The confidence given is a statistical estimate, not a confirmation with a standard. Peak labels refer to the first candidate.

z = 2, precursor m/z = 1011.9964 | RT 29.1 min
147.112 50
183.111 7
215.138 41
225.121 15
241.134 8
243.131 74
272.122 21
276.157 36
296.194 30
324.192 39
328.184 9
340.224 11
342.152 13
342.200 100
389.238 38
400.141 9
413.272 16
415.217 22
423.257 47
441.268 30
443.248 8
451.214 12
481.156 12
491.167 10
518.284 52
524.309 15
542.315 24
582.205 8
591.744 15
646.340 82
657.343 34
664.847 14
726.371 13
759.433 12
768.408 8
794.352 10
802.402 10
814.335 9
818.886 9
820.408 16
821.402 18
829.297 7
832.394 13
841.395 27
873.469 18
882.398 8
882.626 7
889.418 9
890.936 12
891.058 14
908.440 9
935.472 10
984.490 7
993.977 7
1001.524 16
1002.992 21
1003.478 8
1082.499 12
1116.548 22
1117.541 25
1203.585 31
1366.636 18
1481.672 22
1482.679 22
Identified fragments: 147.112 y(1) | 215.138 a(2) | 225.121 b(2)-18 | 243.131 b(2) | 276.157 y(2) | 324.192 b(3)-18 | 342.200 b(3) | 389.238 y(3) | 413.272 a(4) | 415.217 internal-VVTD | 423.257 b(4)-18 | 441.268 b(4) | 481.156 internal-DYSD | 518.284 y(4) | 524.309 b(5)-18 | 542.315 b(5) | 646.340 y(5) | 657.343 b(6) | 759.433 y(6) | 802.402 b(7)-18 | 820.408 b(7) | 832.394 y(14)-18^2+ | 841.395 y(14)^2+ | 873.469 y(7) | 889.418 b(8)-18 | 890.936 y(15)^2+ | 984.490 y(8)-17 | 1001.524 y(8) | 1002.992 prec-18^2+ | 1003.478 prec-17^2+ | 1116.548 y(9) | 1203.585 y(10) | 1366.636 y(11) | 1481.672 y(12) | 1482.679 y(12) iso1
Possible peptides:
* EIVVTDYSDQNLQELEK [secure, 99%]
Calculated monoisotopic mass: 2021.9793 Da
Precursor error: -0.5 ppm
Share of listed intensity explained: 75%
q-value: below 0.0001
Protein's organism: Homo sapiens
Precursor neutral mass: 2021.978 Da
Order not fixed by the main ion series: E1-I2

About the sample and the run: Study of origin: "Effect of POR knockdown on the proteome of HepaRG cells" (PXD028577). Sample source (organism): Homo sapiens. The sample: strain: HepaRG; material: differentiated HepaRG cells; genotype: vector control. Enzymatic digestion was performed using trypsin. These spectra were measured on 6550 iFunnel Q-TOF LC/MS.